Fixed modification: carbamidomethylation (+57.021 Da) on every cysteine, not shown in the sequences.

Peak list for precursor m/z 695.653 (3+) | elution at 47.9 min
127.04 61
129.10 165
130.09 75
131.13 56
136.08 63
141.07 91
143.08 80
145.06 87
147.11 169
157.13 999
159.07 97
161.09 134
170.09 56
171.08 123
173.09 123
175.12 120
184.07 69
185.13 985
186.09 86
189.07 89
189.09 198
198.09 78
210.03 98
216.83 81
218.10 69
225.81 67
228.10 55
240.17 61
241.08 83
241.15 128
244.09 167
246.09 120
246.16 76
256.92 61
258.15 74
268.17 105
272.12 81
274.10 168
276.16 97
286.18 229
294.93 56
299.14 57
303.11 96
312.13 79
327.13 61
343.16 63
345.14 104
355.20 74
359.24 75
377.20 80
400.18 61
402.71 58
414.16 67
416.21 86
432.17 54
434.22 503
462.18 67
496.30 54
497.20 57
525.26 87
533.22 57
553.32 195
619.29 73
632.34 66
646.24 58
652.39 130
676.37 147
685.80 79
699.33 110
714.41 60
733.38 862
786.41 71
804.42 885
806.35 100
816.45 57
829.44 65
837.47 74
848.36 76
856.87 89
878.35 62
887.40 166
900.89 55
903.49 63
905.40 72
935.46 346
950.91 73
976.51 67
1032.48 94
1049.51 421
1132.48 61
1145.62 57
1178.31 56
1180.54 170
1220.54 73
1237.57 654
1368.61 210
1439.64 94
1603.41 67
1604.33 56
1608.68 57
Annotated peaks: 157.13 = a(2)+, 185.13 = b(2)+, 804.42 = y(7)+, 733.38 = y(6)+, 1237.57 = y(11)+, 434.22 = y(4)+, 1049.51 = y(9)+, 935.46 = y(8)+, 286.18 = b(3)+, 1368.61 = y(12)+, 189.09 = internal TS, 1180.54 = y(10)+, 147.11 = y(1)+, 274.10 = internal TGD, 244.09 = internal GDA, 887.40 = b(10)-H2O+, 129.10 = y(1)-H2O+, 676.37 = y(5)+, 161.09 = internal TS-CO, 171.08 = internal TS-H2O, 173.09 = internal AT, 246.09 = internal MN, 699.33 = b(8)-H2O+, 268.17 = b(3)-H2O+, 345.14 = internal TGDA, 806.35 = y(15)++, 276.16 = y(2)+, 303.11 = internal GMN, 1032.48 = y(9)-NH3+, 1439.64 = y(13)+, 189.07 = internal MG, 856.87 = y(16)++, 525.26 = y(9)++, 416.21 = y(4)-H2O+, 377.20 = y(3)+, 848.36 = y(16)-NH3++, 130.09 = y(1)-NH3+, 258.15 = y(2)-H2O+, 355.20 = b(4)-H2O+, 1220.54 = y(11)-NH3+, 619.29 = y(11)++, 950.91 = y(18)++, 905.40 = b(10)+, 786.41 = y(7)-H2O+, 218.10 = internal MN-CO, 1132.48 = b(12)-H2O+, 402.71 = y(7)++
Rank 1: LATSTGDAMGMNMAGK(+114.04)GTEK [0.99]
Chemical formula: C82H141N25O32S3; Share of listed intensity explained: 72%; Cleavages seen: 17 of 19; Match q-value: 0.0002; Precursor neutral mass: 2083.937 Da; Order not fixed by the main ion series: L1-A2, G6-D7

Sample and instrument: The sample was taken from Phaffia rhodozyma. Sample details: strain: CBS 6938; genotype: wild type; material: cells; time: 12 h culture; extract: K-ε-GG ubiquitin remnant peptide enrichment. The digesting enzyme was trypsin. The fragmentation method was HCD, and the measurements were made on Q Exactive HF-X.